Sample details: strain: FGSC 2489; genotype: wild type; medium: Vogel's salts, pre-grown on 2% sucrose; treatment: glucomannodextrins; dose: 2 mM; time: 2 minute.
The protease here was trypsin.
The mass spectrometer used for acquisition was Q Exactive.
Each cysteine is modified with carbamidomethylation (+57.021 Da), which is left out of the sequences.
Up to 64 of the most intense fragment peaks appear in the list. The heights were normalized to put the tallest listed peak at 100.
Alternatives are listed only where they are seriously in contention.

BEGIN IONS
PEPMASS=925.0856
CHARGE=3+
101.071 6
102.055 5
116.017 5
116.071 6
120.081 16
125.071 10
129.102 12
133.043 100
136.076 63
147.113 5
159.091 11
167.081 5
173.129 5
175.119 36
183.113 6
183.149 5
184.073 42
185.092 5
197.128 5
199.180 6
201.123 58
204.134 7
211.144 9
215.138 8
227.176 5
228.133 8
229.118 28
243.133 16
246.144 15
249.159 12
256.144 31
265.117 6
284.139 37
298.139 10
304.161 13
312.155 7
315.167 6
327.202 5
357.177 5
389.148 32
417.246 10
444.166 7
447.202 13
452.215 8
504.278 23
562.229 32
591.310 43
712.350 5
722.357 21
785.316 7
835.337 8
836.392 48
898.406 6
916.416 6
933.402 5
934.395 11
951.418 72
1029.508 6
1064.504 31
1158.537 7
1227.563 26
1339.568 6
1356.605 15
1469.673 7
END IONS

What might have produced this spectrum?
  DLCPWYDGPSLLEYLDNMSSLER	99%

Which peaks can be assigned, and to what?
175.119	y1 +R
304.161	y2 +E
417.246	y3 +L
504.278	y4 +S
591.310	y5 +S
722.357	y6 +M
836.392	y7 +N
951.418	y8 +D
1064.504	y9 +L
1227.563	y10 +Y
1356.605	y11 +E
229.118	b2 +DL
389.148	b3 +C
835.337	b6 +PWY
933.402	y8-H2O
934.395	y8-NH3
1339.568	y11-NH3
201.123	a2
167.081	int(PS-H2O)
185.092	int(PS)
199.180	int(LL-CO)
215.138	int(LE-CO)
227.176	int(LL)
243.133	int(LE)
256.144	int(PW-CO)
284.139	int(PW)
444.166	int(CPW)
447.202	int(PWY)
562.229	int(PWYD)
102.055	Imm-E
133.043	Imm-C(cam)
136.076	Imm-Y
159.091	Imm-W

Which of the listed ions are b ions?
b2, b3 and b6.